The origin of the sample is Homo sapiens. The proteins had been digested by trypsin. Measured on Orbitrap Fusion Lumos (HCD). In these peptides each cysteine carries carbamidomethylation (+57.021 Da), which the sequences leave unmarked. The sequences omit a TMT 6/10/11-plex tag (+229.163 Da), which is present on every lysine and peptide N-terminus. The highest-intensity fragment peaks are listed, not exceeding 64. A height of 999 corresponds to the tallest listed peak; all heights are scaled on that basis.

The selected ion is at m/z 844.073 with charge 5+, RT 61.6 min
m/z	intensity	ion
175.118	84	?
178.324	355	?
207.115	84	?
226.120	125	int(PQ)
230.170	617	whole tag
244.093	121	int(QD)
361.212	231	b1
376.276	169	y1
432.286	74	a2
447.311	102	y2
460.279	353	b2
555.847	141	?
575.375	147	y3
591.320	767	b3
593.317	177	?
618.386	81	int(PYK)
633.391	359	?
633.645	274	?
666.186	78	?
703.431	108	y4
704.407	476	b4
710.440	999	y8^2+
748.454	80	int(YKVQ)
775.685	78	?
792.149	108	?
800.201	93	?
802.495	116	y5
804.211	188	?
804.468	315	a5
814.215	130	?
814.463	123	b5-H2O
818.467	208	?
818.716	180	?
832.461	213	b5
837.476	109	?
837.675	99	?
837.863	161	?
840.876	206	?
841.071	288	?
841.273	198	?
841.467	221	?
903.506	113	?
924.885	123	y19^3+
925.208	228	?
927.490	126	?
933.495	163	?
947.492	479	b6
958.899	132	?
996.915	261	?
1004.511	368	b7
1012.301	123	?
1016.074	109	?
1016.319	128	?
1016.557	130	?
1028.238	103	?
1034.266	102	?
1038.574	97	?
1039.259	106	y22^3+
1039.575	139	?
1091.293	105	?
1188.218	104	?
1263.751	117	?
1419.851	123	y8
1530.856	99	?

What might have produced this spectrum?
* MVMIQDGPQNTGADKPLRITGDPYKVQQAK | almost certain, 99%